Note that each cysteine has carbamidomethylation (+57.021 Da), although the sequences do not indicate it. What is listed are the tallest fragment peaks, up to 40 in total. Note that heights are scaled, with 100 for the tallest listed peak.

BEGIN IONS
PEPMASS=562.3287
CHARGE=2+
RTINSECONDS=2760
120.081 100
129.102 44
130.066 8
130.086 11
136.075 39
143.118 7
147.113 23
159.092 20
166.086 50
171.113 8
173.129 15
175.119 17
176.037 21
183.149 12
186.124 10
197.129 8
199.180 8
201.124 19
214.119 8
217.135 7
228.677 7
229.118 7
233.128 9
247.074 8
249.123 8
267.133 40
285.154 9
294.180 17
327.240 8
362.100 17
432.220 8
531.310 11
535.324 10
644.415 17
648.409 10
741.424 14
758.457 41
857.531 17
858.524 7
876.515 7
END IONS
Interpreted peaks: imm(F) at 120.081; internal-GI-CO at 143.118; y(1)+ at 166.086; internal-GI at 171.113; internal-VT-CO at 173.129; internal-NV-CO at 186.124; internal-VT at 201.124; internal-NV at 214.119; y(2)-H2O+ at 249.123; y(2)+ at 267.133; internal-GIN at 285.154; b(3)+ at 327.240; b(6)+ at 644.415; b(7)-NH3+ at 741.424; b(7)+ at 758.457; b(8)+ at 857.531
Rank 1: KVVFGINVTF
Reliability: confident
Formula: C55H86N12O13 | Calculated monoisotopic mass: 1122.6437 Da | Mass error: -0.8 ppm | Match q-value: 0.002 | Neutral mass: 1122.643 Da

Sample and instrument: Cleaved with trypsin. Fragment spectra were generated by HCD and measured on Q Exactive HF.